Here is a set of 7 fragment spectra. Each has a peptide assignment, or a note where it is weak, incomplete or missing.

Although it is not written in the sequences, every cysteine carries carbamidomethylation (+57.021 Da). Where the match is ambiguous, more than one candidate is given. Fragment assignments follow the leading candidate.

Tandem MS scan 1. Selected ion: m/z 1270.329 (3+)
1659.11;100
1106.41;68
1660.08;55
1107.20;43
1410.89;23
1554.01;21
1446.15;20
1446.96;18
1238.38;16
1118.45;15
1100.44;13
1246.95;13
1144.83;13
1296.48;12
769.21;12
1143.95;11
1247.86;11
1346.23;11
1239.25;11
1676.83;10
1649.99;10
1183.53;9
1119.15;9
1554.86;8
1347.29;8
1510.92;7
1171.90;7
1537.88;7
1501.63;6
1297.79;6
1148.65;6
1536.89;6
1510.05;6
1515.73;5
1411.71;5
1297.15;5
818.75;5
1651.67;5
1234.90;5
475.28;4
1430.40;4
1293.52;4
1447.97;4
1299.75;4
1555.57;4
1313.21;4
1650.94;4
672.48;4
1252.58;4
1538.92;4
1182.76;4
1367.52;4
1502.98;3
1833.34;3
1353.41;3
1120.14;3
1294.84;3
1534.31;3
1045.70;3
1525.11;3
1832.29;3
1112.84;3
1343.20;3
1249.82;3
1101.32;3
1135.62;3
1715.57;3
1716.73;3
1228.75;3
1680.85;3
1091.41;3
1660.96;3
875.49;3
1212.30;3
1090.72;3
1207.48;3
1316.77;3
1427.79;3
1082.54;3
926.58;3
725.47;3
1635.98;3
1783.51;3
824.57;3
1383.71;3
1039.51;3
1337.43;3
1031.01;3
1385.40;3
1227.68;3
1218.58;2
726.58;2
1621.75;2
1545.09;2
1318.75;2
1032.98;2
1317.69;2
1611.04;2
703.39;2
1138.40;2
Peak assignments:
  672.48 y6
  1135.62 y10
  1536.89 y14
  769.21 y14²⁺
  1635.98 y15 +V
  1183.53 y22²⁺
  1246.95 y23²⁺ +Q
  1296.48 y24²⁺ +V
  1346.23 y25²⁺ +V
  1410.89 y26²⁺ +E
  1446.15 y27²⁺ +A
  1554.01 y29²⁺ +SQ
  1659.11 y31²⁺ +PL
  1106.41 y31³⁺
  1715.57 y32²⁺ +L
  1143.95 y32³⁺
  703.39 b6
  1118.45 b10
  1316.77 b12 +VV
  1238.38 y23-H2O²⁺
  1649.99 y31-H2O²⁺
  475.28 b4-H2O
  1100.44 b10-H2O or y31-H2O³⁺
  1317.69 b12 isotope
  1537.88 y14 isotope
Call: DYTLPLSQAEVVQEGN(deam)DVTLVGWGTQVHVLLEVAK 0.50; else DYTLPLSQAEVVQEGNDVTLVGWGTQ(deam)VHVLLEVAK 0.10; else DYTLPLSQAEVVQ(deam)EGNDVTLVGWGTQVHVLLEVAK 0.10
Observed mass: 3807.965 Da

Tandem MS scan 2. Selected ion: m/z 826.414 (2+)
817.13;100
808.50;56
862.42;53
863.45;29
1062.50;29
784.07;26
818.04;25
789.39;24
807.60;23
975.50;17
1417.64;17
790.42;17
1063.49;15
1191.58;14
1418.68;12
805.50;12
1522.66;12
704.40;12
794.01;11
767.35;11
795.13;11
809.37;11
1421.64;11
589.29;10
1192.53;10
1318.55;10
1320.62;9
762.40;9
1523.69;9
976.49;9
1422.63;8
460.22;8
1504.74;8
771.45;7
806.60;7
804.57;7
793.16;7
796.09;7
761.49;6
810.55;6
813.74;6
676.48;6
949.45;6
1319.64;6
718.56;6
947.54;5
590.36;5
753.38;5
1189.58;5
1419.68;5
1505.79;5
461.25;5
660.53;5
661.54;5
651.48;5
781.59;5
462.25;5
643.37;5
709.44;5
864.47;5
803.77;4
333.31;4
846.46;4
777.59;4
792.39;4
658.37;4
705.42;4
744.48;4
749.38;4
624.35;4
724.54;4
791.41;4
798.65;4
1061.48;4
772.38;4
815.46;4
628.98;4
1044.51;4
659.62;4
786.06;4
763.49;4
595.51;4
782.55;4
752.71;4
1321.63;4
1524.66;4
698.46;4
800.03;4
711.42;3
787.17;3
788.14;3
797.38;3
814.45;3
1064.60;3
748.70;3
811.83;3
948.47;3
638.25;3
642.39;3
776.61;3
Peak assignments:
  333.31 y3 +VSK
  462.25 y4 +E
  590.36 y5 +Q
  704.40 y6 +N
  805.50 y7 +T
  862.42 y8 +G
  975.50 y9 +L
  1062.50 y10 +S
  1191.58 y11 +E
  1320.62 y12 +E
  1421.64 y13 +T
  1522.66 y14 +T
  460.22 b4
  589.29 b5 +E
  789.39 b7 +SL
  846.46 b8 +G
  947.54 b9 +T
  1061.48 b10 +N
  1189.58 b11 +Q
  1318.55 b12 +E
  1417.64 b13 +V
  658.37 b6-H2O
  771.45 b7-H2O
  817.13 parent-H2O²⁺
  705.42 y6 isotope
  806.60 y7 isotope
  863.45 y8 isotope
  948.47 b9 isotope
  976.49 y9 isotope
  1063.49 y10 isotope
  1192.53 y11 isotope
  1319.64 b12 isotope
  1321.63 y12 isotope
  1418.68 b13 isotope
  1422.63 y13 isotope
  1523.69 y14 isotope
Call: KTTEESLGTNQEVSK via the M+1 peak 0.99
Elemental formula: C67H115N19O29 | Theoretical neutral mass: 1649.8108 Da | Observed mass: 1650.813 Da (M+1 peak)

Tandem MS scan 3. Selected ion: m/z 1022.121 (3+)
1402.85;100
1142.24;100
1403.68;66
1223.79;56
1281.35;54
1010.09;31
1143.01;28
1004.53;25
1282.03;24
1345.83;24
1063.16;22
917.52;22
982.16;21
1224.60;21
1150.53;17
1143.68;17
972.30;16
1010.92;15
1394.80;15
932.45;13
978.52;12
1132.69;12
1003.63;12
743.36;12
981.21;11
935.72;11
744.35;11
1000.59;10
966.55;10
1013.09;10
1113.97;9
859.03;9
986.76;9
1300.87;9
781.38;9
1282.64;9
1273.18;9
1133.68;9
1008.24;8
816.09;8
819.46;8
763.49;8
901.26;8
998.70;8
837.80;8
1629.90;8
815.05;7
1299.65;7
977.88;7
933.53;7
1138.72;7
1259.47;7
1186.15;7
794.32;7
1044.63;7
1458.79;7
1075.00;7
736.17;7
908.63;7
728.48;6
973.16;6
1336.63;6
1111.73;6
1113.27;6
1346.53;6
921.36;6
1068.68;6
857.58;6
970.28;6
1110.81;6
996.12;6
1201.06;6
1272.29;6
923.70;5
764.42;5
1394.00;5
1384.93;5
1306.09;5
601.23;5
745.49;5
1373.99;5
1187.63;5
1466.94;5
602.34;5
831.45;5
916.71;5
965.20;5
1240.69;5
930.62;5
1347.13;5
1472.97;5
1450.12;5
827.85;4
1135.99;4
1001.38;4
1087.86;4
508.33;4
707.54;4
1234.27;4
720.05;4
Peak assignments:
  978.52 y9
  1240.69 y11 +DF
  728.48 y13²⁺ +TN
  917.52 y16²⁺ +CFA
  1142.24 y20²⁺
  1223.79 y21²⁺ +Y
  816.09 y21³⁺
  1281.35 y22²⁺ +D
  1345.83 y23²⁺ +E
  1402.85 y24²⁺ +N
  935.72 y24³⁺
  781.38 b6
  1273.18 b22²⁺
  601.23 b5-NH3
  1063.16 y18²⁺ or b18-H2O²⁺
Call: MQNEDYGTYQCFATNDFGTTLSKPFK via the M+1 peak 0.80; else MQNEDYGTYQCFATN(deam)DFGTTLSKPFK 0.05; else MQN(deam)EDYGTYQCFATNDFGTTLSKPFK 0.05
From protein: Contactin-5 (CGI_10015922, K1PXT3) | Organism: Magallana gigas | Observed mass: 3063.341 Da (M+1 peak)

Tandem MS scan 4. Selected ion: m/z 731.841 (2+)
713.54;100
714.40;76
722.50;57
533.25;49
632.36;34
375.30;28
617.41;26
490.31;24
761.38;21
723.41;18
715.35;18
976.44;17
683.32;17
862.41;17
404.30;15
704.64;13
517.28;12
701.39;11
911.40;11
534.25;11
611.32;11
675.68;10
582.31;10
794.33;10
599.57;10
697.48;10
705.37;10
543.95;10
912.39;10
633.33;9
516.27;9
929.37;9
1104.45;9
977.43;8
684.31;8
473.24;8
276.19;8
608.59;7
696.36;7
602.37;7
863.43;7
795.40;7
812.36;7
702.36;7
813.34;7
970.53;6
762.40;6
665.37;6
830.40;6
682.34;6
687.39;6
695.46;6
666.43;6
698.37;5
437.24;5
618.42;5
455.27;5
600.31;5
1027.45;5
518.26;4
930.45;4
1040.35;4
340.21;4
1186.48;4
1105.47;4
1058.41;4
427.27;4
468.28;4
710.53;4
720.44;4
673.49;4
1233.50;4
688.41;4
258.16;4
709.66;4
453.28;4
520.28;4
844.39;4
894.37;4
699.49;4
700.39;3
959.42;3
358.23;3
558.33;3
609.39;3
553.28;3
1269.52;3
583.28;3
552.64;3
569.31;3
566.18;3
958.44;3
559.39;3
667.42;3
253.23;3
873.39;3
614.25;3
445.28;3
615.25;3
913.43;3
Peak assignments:
  276.19 y2 +TR
  404.30 y3 +Q
  533.25 y4 +E
  632.36 y5 +V
  761.38 y6 +E
  862.41 y7 +T
  976.44 y8 +N
  1104.45 y9 +Q
  1233.50 y10 +E
  617.41 y10²⁺
  358.23 b3 +EVE
  600.31 b5 +QN
  701.39 b6 +T
  830.40 b7 +E
  929.37 b8 +V
  1058.41 b9 +E
  1186.48 b10 +Q
  258.16 y2-H2O
  516.27 y4-NH3
  844.39 y7-H2O
  958.44 y8-H2O
  959.42 y8-NH3
  543.95 y9-H2O²⁺
  340.21 b3-H2O
  468.28 b4-H2O
  582.31 b5-H2O
  683.32 b6-H2O
  812.36 b7-H2O
  911.40 b8-H2O
  1269.52 b11-H2O
  722.50 parent-H2O²⁺
  534.25 y4 isotope
  633.33 y5 isotope
  762.40 y6 isotope
  863.43 y7 isotope
  930.45 b8 isotope
  977.43 y8 isotope
  1105.47 y9 isotope
Call: EVEQNTEVEQTR via the M+1 peak 0.99
Elemental formula: C58H96N18O26 | Theoretical neutral mass: 1460.6743 Da | Observed mass: 1461.667 Da (M+1 peak)

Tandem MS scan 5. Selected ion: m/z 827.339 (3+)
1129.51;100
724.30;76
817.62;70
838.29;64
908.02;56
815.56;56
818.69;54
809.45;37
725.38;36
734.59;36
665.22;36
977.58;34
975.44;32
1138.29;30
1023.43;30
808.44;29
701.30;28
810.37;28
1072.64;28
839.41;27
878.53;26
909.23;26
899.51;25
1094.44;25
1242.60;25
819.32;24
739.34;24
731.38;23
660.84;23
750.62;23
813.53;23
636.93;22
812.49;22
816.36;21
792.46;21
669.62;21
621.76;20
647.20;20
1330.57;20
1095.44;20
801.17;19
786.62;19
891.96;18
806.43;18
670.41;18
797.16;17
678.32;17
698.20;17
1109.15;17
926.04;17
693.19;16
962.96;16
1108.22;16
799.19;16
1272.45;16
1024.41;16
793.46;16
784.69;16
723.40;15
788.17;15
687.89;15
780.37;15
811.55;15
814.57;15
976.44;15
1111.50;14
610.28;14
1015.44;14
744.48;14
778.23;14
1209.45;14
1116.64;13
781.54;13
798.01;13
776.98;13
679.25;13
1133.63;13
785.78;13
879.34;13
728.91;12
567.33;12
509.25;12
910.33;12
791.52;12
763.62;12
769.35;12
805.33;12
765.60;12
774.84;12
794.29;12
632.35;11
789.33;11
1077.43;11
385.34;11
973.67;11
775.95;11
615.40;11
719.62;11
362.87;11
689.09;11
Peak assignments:
  724.30 y5
  838.29 y6 +N
  1023.43 y8 +NA
  1094.44 y9 +A
  908.02 y15²⁺
  1116.64 y19²⁺
  665.22 b6
  1272.45 b11
  636.93 b11²⁺
  728.91 b13²⁺ +IA
  878.53 b16²⁺ +NAN
  1077.43 y9-NH3
  647.20 b6-H2O
  725.38 y5 isotope
  839.41 y6 isotope
  1024.41 y8 isotope
  1095.44 y9 isotope
Call: SCCTGVDQSNYIANANPECYR via the M+1 peak 0.80; else SCCTGVDQSNYIANAN(deam)PECYR 0.05
Observed mass: 2478.995 Da (M+1 peak)

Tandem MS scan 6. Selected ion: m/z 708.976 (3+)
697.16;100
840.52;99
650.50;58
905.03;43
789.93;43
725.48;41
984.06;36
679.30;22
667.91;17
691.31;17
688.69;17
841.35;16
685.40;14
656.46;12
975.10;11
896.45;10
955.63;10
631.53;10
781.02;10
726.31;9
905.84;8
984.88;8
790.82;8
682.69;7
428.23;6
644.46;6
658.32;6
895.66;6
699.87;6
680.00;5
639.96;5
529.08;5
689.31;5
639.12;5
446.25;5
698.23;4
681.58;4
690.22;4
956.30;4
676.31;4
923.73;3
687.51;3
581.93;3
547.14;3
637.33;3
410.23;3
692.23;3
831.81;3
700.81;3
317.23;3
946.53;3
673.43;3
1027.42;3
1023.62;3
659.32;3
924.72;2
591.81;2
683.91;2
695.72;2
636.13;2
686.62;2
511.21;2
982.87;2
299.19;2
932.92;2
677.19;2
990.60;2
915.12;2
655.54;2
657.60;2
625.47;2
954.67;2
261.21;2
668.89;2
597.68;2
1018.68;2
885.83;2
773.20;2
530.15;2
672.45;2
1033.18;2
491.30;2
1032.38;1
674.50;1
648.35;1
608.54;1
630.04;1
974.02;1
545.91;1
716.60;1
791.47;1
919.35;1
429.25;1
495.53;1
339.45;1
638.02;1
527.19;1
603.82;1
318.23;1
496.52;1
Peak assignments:
  581.93 y11²⁺
  667.91 y13²⁺ +GD
  725.48 y14²⁺ +N(deam)
  789.93 y15²⁺ +E
  840.52 y16²⁺ +T
  905.03 y17²⁺ +E
  955.63 y18²⁺ +T
  984.06 y19²⁺ +G
  656.46 y19³⁺
  1027.42 y20²⁺ +S
  685.40 y20³⁺
  317.23 b4
  446.25 b5 +E
  547.14 b6 +T
  676.31 b7 +E
  697.16 b15²⁺
  932.92 b19²⁺
  781.02 y15-H2O²⁺
  975.10 y19-H2O²⁺
  428.23 b5-H2O
  429.25 b5-H2O isotope
  677.19 b7 isotope
Call: ASGTETEN(deam)GDATAGENKTENK 0.99
Elemental formula: C82H133N25O41 | Theoretical neutral mass: 2123.9091 Da | From protein: XK-related protein (CGI_10026220, K1QE53) | Organism: Magallana gigas | Observed mass: 2123.906 Da

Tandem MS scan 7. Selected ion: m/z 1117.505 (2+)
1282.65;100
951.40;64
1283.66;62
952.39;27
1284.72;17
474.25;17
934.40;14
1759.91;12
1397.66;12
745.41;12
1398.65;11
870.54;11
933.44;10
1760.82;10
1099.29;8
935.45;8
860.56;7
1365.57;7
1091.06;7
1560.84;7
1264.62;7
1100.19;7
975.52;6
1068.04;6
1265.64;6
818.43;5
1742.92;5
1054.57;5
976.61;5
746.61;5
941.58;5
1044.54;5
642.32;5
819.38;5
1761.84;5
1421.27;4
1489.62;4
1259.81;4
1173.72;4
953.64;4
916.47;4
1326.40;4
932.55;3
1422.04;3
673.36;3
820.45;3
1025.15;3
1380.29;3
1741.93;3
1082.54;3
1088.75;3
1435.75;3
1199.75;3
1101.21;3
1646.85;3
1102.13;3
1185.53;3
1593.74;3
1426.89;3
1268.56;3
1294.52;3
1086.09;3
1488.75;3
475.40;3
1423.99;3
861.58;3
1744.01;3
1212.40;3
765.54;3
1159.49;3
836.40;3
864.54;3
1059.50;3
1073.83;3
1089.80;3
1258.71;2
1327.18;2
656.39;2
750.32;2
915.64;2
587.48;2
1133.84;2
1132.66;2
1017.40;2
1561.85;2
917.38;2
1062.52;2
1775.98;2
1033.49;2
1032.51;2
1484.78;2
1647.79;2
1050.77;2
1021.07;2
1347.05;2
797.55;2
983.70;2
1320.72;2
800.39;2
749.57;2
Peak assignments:
  474.25 y4
  587.48 y5 +L
  745.41 y7 +GT
  860.56 y8 +D
  975.52 y9 +D
  1185.53 y11 +PL
  1282.65 y12 +P
  1397.66 y13 +D
  1560.84 y14 +Y
  673.36 b6
  836.40 b7 +Y
  951.40 b8 +D
  1258.71 b11 +PPL
  1488.75 b13 +DD
  1646.85 b15 +GT
  1759.91 b16 +L
  1264.62 y12-H2O
  656.39 b6-NH3
  818.43 b7-H2O
  933.44 b8-H2O
  934.40 b8-NH3
  475.40 y4 isotope
  746.61 y7 isotope
  861.58 y8 isotope
  935.45 b8-NH3 isotope
  952.39 b8 isotope
  1283.66 y12 isotope
  1398.65 y13 isotope
  1561.85 y14 isotope
  1647.79 b15 isotope
  1760.82 b16 isotope
Call: SPWSNTYDPPLDDGTLPSDR via the M+1 peak 0.99
Elemental formula: C97H141N25O36 | Theoretical neutral mass: 2231.9971 Da | Observed mass: 2232.995 Da (M+1 peak)

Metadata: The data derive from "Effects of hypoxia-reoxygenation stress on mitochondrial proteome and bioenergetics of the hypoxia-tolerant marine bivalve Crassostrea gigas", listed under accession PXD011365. The sample was taken from Magallana gigas. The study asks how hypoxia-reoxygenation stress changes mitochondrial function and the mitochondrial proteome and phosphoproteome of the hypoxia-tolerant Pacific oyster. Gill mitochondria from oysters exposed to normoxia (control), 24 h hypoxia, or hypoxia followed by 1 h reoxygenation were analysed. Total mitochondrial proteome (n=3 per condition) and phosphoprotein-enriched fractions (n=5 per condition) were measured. Proteolysis: trypsin. Expect fragment mass errors of up to 0.5 m/z.